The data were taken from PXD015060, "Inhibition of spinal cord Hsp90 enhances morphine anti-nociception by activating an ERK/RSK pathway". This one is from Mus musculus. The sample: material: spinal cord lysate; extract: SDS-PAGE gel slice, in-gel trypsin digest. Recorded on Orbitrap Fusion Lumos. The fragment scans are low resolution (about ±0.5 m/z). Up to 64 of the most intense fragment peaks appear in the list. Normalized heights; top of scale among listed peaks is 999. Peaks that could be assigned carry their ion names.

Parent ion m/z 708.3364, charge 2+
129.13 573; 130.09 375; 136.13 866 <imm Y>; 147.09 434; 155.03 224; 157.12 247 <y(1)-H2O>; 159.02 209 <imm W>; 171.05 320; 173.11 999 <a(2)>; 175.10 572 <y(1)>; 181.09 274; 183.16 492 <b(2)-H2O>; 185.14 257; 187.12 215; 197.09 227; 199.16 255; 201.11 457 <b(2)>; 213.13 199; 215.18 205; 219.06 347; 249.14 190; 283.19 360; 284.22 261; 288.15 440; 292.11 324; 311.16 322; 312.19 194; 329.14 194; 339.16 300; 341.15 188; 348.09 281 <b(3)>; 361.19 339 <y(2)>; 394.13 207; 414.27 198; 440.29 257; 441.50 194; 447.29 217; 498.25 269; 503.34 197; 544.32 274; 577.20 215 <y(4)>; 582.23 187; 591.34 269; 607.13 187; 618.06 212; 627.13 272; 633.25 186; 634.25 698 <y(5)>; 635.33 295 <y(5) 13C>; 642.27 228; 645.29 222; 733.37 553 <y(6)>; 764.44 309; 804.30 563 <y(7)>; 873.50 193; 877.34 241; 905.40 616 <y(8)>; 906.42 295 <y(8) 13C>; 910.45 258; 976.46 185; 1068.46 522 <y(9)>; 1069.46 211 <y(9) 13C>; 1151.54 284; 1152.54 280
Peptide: TVM[Oxidation]YTAVGSEWR
Conf.: 99%
Monoisotopic mass: 1414.6551 Da
Precursor error: +2.2 ppm
Intensity explained: 41%
Source protein: Mitochondrial chaperone BCS1 (Bcs1l, Q9CZP5)
Organism: Mus musculus